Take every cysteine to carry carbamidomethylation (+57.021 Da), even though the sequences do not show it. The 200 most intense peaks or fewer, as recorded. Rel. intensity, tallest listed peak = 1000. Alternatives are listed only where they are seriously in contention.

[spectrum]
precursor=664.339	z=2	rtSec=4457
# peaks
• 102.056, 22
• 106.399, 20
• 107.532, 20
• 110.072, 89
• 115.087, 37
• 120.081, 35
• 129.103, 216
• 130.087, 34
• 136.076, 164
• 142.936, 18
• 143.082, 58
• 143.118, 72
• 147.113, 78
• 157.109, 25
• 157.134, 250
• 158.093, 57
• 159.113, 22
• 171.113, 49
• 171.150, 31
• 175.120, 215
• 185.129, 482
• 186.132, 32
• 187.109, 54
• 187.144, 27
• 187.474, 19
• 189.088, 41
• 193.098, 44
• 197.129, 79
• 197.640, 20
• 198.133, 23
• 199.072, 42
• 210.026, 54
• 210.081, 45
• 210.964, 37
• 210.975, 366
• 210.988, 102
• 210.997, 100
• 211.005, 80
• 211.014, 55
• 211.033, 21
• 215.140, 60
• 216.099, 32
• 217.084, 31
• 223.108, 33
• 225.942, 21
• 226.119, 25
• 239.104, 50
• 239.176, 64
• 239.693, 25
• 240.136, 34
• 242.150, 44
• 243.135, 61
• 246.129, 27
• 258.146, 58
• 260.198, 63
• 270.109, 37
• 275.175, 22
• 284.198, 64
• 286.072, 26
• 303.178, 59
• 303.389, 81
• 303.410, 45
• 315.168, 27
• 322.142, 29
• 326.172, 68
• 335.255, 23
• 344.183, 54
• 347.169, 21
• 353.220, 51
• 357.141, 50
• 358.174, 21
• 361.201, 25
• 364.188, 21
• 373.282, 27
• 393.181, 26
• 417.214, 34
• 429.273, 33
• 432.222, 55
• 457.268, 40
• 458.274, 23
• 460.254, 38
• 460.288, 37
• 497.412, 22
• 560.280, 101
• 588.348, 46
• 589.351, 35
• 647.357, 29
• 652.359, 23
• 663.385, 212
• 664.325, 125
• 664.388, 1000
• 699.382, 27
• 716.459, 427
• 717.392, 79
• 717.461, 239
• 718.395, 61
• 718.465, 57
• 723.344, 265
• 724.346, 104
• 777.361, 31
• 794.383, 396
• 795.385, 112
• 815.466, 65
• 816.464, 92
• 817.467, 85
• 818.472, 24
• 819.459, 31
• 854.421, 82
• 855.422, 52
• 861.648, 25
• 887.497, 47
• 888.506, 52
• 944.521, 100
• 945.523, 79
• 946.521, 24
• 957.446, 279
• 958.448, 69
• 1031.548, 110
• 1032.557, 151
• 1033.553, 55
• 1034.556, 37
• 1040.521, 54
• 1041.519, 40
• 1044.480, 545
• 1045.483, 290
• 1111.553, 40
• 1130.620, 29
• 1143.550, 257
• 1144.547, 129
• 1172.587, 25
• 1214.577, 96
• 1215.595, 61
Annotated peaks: [(1044.480, "y8"), (185.129, "b2"), (794.383, "y6"), (1045.483, "y8 13C"), (957.446, "y7"), (723.344, "y5"), (1143.550, "y9"), (157.134, "a2"), (175.120, "y1"), (136.076, "Imm-Y"), (1144.547, "y9 13C"), (795.385, "y6 13C"), (724.346, "y5 13C"), (560.280, "y4"), (1214.577, "y10"), (143.118, "internal AV-28"), (958.448, "y7 13C"), (284.198, "b3"), (303.178, "y2"), (258.146, "internal AVS"), (158.093, "y1-17"), (432.222, "y3"), (187.109, "internal VS"), (353.220, "b4-18"), (171.113, "internal AV"), (240.136, "internal AVS-18"), (186.132, "b2 13C"), (777.361, "y6-17"), (322.142, "internal SYA"), (157.109, "y1-18"), (102.056, "Imm-E"), (159.113, "internal VS-28")]
Top candidate: IAVSYAYQEQR
Conf.: confident
Runners-up: none
PTMs: none
Molecular formula: C59H90N16O19
Calculated monoisotopic mass: 1326.6568 Da
Cleavages seen: 10 of 10

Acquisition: Biological source: Drosophila melanogaster. The digestion used trypsin. The fragmentation method was HCD.